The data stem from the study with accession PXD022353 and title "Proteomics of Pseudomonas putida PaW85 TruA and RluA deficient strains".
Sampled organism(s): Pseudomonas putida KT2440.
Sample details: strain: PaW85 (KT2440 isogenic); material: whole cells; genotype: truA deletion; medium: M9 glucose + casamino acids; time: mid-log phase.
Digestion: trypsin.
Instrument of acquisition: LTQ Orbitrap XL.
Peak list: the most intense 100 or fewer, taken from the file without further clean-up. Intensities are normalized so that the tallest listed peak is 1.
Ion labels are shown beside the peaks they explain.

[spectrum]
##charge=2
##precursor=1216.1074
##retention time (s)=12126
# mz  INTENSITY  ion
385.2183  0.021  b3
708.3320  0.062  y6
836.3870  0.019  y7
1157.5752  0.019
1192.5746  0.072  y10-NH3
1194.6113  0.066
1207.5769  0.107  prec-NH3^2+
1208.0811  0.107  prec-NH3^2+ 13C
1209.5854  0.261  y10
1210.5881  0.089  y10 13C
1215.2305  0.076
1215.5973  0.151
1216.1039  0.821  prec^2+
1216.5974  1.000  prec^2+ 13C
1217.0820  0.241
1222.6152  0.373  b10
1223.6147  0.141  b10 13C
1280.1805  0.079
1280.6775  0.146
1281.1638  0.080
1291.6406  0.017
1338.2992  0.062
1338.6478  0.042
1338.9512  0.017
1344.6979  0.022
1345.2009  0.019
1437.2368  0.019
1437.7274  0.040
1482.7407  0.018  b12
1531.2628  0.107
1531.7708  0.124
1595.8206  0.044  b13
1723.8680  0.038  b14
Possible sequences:
1) RLDANYFQTLPYLQNFNEGK, probability 0.90
Formula: C111H163N29O33 | Theoretical neutral mass: 2430.1968 Da | Precursor error: +1.4 ppm | Bonds covered: 5 of 19 | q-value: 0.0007 | Protein match: NLPA lipoprotein (plpB, Q88CL5)